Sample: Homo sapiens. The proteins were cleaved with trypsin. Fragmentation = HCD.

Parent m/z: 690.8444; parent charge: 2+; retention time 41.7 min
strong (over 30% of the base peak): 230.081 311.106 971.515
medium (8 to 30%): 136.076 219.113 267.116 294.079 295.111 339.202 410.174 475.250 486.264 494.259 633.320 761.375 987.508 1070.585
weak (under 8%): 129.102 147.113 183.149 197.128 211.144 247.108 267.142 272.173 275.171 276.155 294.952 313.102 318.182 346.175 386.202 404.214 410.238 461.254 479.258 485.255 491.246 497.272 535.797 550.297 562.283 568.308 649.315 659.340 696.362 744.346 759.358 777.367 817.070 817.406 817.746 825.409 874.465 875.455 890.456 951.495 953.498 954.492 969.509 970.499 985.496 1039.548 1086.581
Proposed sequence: YM(ox)VPLQASAQEK (almost certain)
Formula: C60H97N15O20S; Monoisotopic mass: 1379.6755 Da; Protein: Solute carrier family 22 member 6 (SLC22A6, Q4U2R8); Position in protein: 549-560; Protein's organism: Homo sapiens; Measured neutral mass: 1379.674 Da; Residues whose order the peaks leave open: Y1-M2
Assigned peaks:
* 147.11 = y1 +K
* 276.16 = y2 +E
* 404.21 = y3 +Q
* 475.25 = y4 +A
* 562.28 = y5 +S
* 633.32 = y6 +A
* 761.38 = y7 +Q
* 874.47 = y8 +L
* 971.52 = y9 +P
* 486.26 = y9(2+)
* 1070.59 = y10 +V
* 535.80 = y10(2+)
* 311.11 = b2 +YM(ox)
* 410.17 = b3 +V
* 129.10 = y1-H2O
* 386.20 = y3-H2O
* 744.35 = y7-NH3
* 953.50 = y9-H2O
* 954.49 = y9-NH3
* 247.11 = b2-CH4SO
* 346.18 = b3-CH4SO
* 183.15 = internal-PL-CO
* 197.13 = internal-VP
* 211.14 = internal-PL
* 339.20 = internal-PLQ
* 410.24 = internal-PLQA
* 497.27 = internal-PLQAS
* 568.31 = internal-PLQASA
* 136.08 = immonium Y